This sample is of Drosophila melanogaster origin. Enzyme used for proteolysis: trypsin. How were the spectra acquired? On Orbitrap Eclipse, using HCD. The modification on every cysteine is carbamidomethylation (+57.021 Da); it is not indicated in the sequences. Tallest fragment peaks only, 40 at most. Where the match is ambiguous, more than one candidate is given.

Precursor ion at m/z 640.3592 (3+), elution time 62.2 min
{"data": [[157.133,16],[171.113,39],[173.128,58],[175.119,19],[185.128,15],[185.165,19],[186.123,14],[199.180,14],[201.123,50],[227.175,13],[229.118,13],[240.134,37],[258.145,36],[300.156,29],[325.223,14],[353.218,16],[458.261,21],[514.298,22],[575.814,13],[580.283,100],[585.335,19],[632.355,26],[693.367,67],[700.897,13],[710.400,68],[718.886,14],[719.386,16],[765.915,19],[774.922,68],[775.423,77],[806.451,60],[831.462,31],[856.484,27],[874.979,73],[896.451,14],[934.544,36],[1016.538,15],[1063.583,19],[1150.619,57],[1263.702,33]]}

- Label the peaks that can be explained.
  580.283 y5 | 775.423 y14^2+i | 874.979 y16^2 | 774.922 y14^2 | 710.400 y13^2 | 693.367 y6 | 806.451 y7 | 173.128 internal LS-CO | 1150.619 y10 | 201.123 internal LS | 171.113 b2 | 240.134 b3-H2O | 258.145 b3 | 934.544 y8 | 1263.702 y11 | 831.462 y15^2 | 300.156 internal LEG | 856.484 b9 | 632.355 y11^2 | 458.261 internal LSEK | 1063.583 y9 | 765.915 y14-H2O^2 | 175.119 y1 | 353.218 b4-H2O | 199.180 internal LI-CO | 575.814 y10^2 | 227.175 internal LI

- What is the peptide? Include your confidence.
  GLSLEGVLSEKLIGFNSR (near certain, 99%)

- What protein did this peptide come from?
  Apolipophorins (apolpp, Q9V496), residues 3232 to 3249; the same sequence is also encoded elsewhere (other genes: 1).

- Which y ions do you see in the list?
  y1, y5, y6, y7, y8, y9, y10, y11, y13, y14, y15 and y16.

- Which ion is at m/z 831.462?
  It is y15^2 at m/z 831.462: the last 15 residues (LEGVLSEKLIGFNSR), charge 2+.